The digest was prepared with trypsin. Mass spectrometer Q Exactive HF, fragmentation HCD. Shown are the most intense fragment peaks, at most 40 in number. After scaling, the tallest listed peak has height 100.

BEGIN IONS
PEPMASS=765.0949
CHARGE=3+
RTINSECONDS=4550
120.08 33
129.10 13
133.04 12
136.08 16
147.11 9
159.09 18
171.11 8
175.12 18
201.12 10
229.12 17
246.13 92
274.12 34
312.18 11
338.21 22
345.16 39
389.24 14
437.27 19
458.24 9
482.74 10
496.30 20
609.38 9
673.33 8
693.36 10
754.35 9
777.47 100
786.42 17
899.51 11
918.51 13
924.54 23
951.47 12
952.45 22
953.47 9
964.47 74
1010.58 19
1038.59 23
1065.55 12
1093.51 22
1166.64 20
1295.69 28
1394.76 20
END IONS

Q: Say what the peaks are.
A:
175.12 → y1
312.18 → y2
496.30 → y4
609.38 → y5
777.47 → y7
389.24 → y7²⁺
924.54 → y8
1038.59 → y9
1166.64 → y10
1295.69 → y11
1394.76 → y12
918.51 → y16²⁺
1010.58 → y18²⁺
274.12 → b2
345.16 → b3
458.24 → b4
673.33 → b6
786.42 → b7
899.51 → b8
133.04 → a1
246.13 → a2
201.12 → int LS
229.12 → int VE
120.08 → immonium F

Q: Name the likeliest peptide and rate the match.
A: C[Carbamidomethyl]IALSQLLVEQNFPAIAIHR
Est. probability: 90%

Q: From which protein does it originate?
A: RNA helicase (SMAX5B_005893, A0A2U9CRY5), residues 1095 to 1114 (not unique: other genes encoding it, 2).